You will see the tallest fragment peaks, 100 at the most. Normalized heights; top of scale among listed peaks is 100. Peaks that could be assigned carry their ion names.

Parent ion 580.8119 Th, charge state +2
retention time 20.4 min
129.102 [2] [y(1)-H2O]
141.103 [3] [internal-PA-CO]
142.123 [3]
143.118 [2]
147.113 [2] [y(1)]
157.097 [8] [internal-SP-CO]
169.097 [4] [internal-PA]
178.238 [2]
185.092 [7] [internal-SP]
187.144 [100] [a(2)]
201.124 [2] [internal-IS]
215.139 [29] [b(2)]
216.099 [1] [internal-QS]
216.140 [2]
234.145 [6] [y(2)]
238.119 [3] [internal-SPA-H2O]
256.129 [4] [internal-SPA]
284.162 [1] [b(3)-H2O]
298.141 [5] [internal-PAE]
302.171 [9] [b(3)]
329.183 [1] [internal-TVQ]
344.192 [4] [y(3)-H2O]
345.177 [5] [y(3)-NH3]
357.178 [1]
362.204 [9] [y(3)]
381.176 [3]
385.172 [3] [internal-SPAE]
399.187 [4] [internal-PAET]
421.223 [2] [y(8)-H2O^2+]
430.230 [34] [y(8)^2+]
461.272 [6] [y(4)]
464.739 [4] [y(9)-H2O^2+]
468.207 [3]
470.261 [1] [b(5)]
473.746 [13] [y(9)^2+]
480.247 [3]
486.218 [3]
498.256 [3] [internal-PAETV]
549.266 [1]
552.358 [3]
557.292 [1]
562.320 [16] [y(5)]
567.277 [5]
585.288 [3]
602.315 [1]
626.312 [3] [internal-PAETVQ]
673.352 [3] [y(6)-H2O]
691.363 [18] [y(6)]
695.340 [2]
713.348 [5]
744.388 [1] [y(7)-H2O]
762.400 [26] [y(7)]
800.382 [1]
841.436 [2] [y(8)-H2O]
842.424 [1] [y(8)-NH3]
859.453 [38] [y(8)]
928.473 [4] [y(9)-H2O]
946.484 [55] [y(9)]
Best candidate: TISPAETVQSK (prob. 0.99)
Theoretical neutral mass: 1159.6085 Da
Cleavages seen: 9 of 10
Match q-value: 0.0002
Protein match: Xylose transport system permease protein XylH (Moth_2020, Q2RGX3)
Residues: 7-17
Precursor neutral mass: 1159.609 Da
Residues whose order the peaks leave open: T1-I2

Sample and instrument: The origin of the sample is Moorella thermoacetica ATCC 39073. Sample conditions: strain: ATCC 39073. The peptides come from proteins digested with trypsin. The spectra come from Orbitrap Fusion Lumos, and fragmentation was by HCD.